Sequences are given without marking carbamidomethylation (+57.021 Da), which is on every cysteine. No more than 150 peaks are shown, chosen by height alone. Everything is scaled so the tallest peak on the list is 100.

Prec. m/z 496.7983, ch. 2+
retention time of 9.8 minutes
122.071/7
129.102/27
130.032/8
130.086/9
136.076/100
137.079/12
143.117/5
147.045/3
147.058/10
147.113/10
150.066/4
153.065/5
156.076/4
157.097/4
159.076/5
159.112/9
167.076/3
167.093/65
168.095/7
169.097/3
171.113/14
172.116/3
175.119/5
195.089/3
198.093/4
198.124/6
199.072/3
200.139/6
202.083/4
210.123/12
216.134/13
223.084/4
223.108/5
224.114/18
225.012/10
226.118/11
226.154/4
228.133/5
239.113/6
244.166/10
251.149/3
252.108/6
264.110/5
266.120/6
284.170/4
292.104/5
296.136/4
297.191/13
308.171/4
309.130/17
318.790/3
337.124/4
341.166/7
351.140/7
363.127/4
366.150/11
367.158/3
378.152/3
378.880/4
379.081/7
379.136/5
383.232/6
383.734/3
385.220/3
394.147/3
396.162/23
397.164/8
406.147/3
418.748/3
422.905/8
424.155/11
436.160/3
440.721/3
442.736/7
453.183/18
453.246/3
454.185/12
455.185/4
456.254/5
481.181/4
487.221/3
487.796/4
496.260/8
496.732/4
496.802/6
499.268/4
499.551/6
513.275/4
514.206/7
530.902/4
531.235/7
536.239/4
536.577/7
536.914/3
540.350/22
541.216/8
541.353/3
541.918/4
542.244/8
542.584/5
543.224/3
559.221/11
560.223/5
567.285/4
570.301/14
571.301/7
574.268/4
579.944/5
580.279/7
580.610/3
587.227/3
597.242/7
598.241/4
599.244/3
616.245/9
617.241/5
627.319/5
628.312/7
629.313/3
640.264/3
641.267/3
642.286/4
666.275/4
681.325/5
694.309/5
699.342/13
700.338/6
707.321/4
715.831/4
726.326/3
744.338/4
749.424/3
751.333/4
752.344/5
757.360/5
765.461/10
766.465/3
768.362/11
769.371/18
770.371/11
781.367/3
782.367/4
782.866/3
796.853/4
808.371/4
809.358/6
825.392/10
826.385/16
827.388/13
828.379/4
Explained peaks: 129.10: a1; 130.09: y1-NH3; 147.11: y1; 200.14: a2; 210.12: b2-H2O; 226.15: y2-H2O; 228.13: b2; 244.17: y2; 297.19: a3; 383.23: y7++; 383.73: y7++ isotope; 418.75: y8++; 453.25: b4; 487.80: precursor-H2O++; 540.35: y5; 541.35: y5 isotope; 749.42: b7; 765.46: y7; 766.47: y7 isotope
Leading candidate: K(+27.99)APQPAKPK
How sure: 0.30
Next best: nothing close
Precursor neutral mass: 991.582 Da

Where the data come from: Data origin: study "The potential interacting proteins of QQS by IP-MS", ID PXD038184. This one is from Arabidopsis thaliana. Recorded for this sample: material: anthers; time: flower stage 12-15; extract: immunoprecipitate. Proteolytic enzyme: trypsin. Instrument = LTQ; fragmentation = HCD.